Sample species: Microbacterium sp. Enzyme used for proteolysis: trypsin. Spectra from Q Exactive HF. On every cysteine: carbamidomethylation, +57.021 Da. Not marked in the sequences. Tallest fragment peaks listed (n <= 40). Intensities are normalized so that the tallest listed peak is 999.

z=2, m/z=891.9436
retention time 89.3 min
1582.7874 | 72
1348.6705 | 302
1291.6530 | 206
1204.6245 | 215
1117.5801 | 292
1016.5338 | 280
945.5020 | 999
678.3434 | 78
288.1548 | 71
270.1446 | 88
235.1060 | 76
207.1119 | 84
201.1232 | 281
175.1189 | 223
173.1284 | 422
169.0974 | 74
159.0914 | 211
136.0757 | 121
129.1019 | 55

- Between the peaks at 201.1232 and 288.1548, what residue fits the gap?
  The step is 87.0316; serine (S) has residue mass 87.0320 and matches it.

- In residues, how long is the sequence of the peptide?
  Length: 18 residues.

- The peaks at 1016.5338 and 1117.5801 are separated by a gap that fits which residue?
  The peaks are 101.0463 apart, matching threonine (T) with residue mass 101.0477.

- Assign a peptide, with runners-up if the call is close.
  {"TVSFGSSTAPAVIAGMMR": "highly likely, 90%"}

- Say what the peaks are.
  175.1189 y1
678.3434 y6
945.5020 y9
1016.5338 y10
1117.5801 y11
1204.6245 y12
1291.6530 y13
1348.6705 y14
1582.7874 y16
201.1232 b2
288.1548 b3
270.1446 b3-H2O
173.1284 a2
169.0974 internal-AP
207.1119 internal-SF-CO
235.1060 internal-SF

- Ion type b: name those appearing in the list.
  b2 and b3.

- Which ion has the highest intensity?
  m/z 945.5020 is assigned as y9, that is, the last 9 residues (PAVIAGMMR), charge 1+.